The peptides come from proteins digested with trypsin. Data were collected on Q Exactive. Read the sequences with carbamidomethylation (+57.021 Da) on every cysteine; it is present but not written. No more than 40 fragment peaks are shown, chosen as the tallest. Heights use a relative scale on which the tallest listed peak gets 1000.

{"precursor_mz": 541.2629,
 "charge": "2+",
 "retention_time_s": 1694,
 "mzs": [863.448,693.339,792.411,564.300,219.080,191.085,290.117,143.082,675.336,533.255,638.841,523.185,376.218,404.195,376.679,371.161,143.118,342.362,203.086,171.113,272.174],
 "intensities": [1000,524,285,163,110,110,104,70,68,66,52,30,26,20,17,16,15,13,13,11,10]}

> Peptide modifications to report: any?
No modifications to list.

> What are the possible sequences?
SMAVESTGTAK - near certain, 99%

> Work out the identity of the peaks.
376.218: y4+
564.300: y6+
693.339: y7+
792.411: y8+
863.448: y9+
219.080: b2+
290.117: b3+
675.336: y7-H2O+
191.085: a2+
143.118: AV-CO internal
171.113: AV internal
203.086: MA internal

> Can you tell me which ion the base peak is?
The peak at m/z 863.448 comes from y9+, that is, the last 9 residues (AVESTGTAK), charge 1+.

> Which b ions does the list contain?
b2 and b3.